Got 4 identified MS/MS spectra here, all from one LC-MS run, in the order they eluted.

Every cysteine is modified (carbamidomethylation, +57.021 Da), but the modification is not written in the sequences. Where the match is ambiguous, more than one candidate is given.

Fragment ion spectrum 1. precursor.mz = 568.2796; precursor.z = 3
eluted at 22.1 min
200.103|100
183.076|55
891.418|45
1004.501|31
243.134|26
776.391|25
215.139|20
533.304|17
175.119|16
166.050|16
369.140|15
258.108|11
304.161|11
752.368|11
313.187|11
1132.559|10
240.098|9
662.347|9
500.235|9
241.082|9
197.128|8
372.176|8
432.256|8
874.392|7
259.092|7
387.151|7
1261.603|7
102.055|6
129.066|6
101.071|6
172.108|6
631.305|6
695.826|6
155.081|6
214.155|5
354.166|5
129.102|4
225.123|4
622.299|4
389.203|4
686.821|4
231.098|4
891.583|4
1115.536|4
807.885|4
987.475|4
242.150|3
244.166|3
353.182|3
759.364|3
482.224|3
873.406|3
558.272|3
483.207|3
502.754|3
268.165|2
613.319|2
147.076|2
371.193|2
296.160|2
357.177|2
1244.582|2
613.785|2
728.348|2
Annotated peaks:
mz,ion
101.07,imm. Q
102.06,imm. E
172.11,a2+
175.12,y1+
183.08,b2-NH3+
200.10,b2+
214.16,int(QL-CO)
215.14,int(LE-CO)
225.12,int(LE-H2O)
231.10,int(ET)
240.10,int(EQ-H2O)
241.08,int(EE-H2O)
242.15,int(QL)
243.13,int(LE)
258.11,int(EQ)
259.09,int(EE)
296.16,b3-NH3+
304.16,y2+
313.19,b3+
353.18,int(QLE-H2O)
354.17,int(LEE-H2O)
357.18,int(QLD)
369.14,int(EEQ-H2O)
371.19,int(QLE)
372.18,int(LEE)
387.15,int(EEQ)
432.26,y3+
500.24,int(QLEE)
502.75,y8++
533.30,y4+
558.27,y9-NH3++
622.30,y10-H2O++
631.31,y10++
662.35,y5+
686.82,y11-H2O++
695.83,y11++
752.37,y12++
759.36,y6-NH3+
776.39,y6+
807.89,y13-NH3++
873.41,y7-H2O+
874.39,y7-NH3+
891.42,y7+
987.48,y8-NH3+
1004.50,y8+
1115.54,y9-NH3+
1132.56,y9+
1244.58,y10-NH3+
1261.60,y10+
Plausible peptides:
1) AQLEEQLDNETKER (99%)

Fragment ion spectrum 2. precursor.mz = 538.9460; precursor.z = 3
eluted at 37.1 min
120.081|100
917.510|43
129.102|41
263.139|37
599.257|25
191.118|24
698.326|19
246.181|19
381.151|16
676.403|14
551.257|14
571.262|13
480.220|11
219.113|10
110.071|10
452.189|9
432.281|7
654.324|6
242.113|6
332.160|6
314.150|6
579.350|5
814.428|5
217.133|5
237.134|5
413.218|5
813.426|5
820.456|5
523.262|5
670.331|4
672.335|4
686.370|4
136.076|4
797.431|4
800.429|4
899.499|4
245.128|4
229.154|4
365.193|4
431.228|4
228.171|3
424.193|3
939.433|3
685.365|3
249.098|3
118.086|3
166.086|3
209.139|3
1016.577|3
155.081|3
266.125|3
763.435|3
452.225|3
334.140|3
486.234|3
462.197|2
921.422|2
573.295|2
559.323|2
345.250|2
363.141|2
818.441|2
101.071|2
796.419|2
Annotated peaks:
mz,ion
101.07,imm. Q
110.07,imm. H
118.09,y1+
120.08,imm. F
155.08,int(PG)
191.12,a2+
209.14,int(HV-CO)
217.13,int(PF-CO)
219.11,b2+
228.17,y2-H2O+
229.15,y2-NH3+
237.13,int(HV)
242.11,int(PGS)
245.13,int(PF)
246.18,y2+
266.13,int(QH)
314.15,int(SPF-H2O)
332.16,int(SPF)
334.14,b3+
345.25,y3+
365.19,int(QHV)
381.15,int(DQH)
431.23,int(PFSV)
432.28,y4+
452.19,int(ADQH)
462.20,b4+
480.22,int(DQHV)
486.23,int(PGSPF)
559.32,int(PFSVK)
571.26,a5+
579.35,y5+
599.26,b5+
670.33,a6+
676.40,y6+
698.33,b6+
763.44,y7+
820.46,y8+
899.50,y9-H2O+
917.51,y9+
921.42,b9-H2O+
939.43,b9+
1016.58,y10+
Plausible peptides:
1) FADQHVPGSPFSVKV (99%)

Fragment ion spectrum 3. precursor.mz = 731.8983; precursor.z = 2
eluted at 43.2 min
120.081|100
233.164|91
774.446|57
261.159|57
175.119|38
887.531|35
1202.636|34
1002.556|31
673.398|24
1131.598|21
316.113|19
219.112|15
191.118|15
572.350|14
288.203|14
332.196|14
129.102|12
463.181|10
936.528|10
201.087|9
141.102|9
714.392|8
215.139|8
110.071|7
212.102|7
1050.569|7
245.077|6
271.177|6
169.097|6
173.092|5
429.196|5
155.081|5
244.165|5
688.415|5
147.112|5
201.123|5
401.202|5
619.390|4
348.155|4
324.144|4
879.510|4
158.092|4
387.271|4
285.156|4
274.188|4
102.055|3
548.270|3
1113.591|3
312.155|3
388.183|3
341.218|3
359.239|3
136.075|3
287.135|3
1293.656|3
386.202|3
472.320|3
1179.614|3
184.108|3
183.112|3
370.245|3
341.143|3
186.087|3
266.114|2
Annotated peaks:
mz,ion
102.06,imm. E
120.08,imm. F
158.09,y1-NH3+
173.09,int(AE-CO)
175.12,y1+
186.09,int(GQ)
191.12,int(FA-CO)
201.09,int(AE)
215.14,int(IT)
219.11,int(FA)
233.16,a2+
245.08,int(ED)
261.16,b2+
271.18,y2-NH3+
285.16,int(GQV)
287.14,int(TGQ)
288.20,y2+
316.11,int(AED)
332.20,b3+
341.22,int(QVL)
348.16,int(FAE)
370.25,y3-NH3+
386.20,int(TGQV)
387.27,y3+
388.18,int(TTGQ)
429.20,int(AEDI)
463.18,int(FAED)
572.35,y5+
673.40,y6+
774.45,y7+
887.53,y8+
1002.56,y9+
1113.59,y10-H2O+
1131.60,y10+
1202.64,y11+
Plausible peptides:
1) IFAEDITTGQVLR (99%)

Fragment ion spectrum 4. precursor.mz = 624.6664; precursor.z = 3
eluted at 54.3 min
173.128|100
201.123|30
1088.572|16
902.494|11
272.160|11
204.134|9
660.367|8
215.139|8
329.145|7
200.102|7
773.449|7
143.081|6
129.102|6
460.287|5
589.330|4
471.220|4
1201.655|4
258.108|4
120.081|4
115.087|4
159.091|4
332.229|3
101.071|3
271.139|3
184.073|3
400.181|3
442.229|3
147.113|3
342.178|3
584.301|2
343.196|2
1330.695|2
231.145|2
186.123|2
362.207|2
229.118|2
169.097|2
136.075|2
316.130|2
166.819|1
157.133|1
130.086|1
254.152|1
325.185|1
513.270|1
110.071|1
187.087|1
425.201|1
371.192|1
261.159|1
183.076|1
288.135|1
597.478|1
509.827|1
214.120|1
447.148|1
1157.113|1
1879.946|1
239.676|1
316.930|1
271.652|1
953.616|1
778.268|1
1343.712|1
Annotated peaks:
mz,ion
101.07,imm. Q
115.09,int(AA-CO)
129.10,y1-H2O+
130.09,y1-NH3+
143.08,int(AA)
147.11,y1+
159.09,imm. W
173.13,a2+
186.12,y2-H2O+
200.10,int(AQ)
201.12,b2+
204.13,y2+
214.12,int(AAA)
254.15,b3-H2O+
258.11,int(QE)
271.14,int(AAQ)
272.16,b3+
288.14,int(WE-CO)
316.13,int(WE)
325.19,b4-H2O+
329.15,int(AQE)
332.23,y3+
342.18,int(AAAQ)
343.20,b4+
371.19,int(QEL)
400.18,int(AAQE)
442.23,int(AQEL)
460.29,y4+
589.33,y5+
660.37,y6+
773.45,y7+
902.49,y8+
1088.57,y9+
1201.66,y10+
1330.70,y11+
Plausible peptides:
1) SLAAAQELWELAEQKGK (99%)

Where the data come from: Sample organism: Homo sapiens. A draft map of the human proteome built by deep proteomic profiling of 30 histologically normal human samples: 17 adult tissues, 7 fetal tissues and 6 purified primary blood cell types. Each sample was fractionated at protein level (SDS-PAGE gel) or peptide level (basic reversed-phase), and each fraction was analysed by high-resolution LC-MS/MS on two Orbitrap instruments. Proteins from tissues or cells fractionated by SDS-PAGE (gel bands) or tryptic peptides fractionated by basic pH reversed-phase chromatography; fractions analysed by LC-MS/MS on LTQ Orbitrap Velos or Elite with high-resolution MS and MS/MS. Recorded for this sample: clinical group: histologically normal; time: adult; material: B cells; extract: basic reversed-phase peptide fractionation; method: basic reversed-phase fractionation, LTQ Orbitrap Velos; fraction: 02. For these spectra the fragmentation method was HCD.